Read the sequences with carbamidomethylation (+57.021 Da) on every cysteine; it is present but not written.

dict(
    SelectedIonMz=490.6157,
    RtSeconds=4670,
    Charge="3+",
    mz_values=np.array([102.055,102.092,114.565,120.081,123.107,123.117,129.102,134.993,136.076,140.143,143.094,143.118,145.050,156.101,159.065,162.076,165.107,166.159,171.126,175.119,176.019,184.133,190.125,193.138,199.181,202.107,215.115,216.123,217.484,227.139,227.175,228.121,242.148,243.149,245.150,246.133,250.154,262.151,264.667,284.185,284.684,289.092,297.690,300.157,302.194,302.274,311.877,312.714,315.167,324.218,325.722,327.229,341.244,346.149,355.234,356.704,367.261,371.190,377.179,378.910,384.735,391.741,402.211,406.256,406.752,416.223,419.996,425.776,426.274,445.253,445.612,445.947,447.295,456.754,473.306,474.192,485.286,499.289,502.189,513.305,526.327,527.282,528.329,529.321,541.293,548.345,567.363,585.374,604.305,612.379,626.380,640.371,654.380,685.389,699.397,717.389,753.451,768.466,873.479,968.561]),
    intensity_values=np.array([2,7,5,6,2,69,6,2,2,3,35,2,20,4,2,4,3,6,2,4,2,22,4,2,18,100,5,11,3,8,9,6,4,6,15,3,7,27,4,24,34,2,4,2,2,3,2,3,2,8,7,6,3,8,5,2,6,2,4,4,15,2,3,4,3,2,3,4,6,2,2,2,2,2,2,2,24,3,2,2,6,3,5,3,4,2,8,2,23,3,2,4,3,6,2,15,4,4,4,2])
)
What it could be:
1. IIAGLEGVLLNDSR (almost certain, 99%)
Explained intensity: 16% | Backbone bonds with an ion: 9 of 13 | Source protein: ATP-dependent zinc metalloprotease FtsH (ftsH, D1J722) | Protein positions: 435-448 | Organism: Ectocarpus siliculosus | Measured neutral mass: 1468.825 Da | Residues the ladder does not order: A3-G4, L5-E6, L10-N11
Peak assignments: [(262.151, "y2"), (604.305, "y5"), (199.181, "a2"), (717.389, "y6"), (227.175, "b2"), (355.234, "b4"), (873.479, "y8"), (377.179, "y3"), (175.119, "y1"), (753.451, "b8"), (654.380, "b7"), (474.192, "y4-NH3"), (102.055, "imm(E)")]

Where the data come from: The sample was taken from Ectocarpus siliculosus. Experimental condition: strain: Ec32; material: histones from isolated nuclei; extract: acid-extracted histones, SDS-PAGE gel band, protease digest. Enzyme used for proteolysis: trypsin. Instrument and fragmentation method: Q Exactive HF-X, HCD.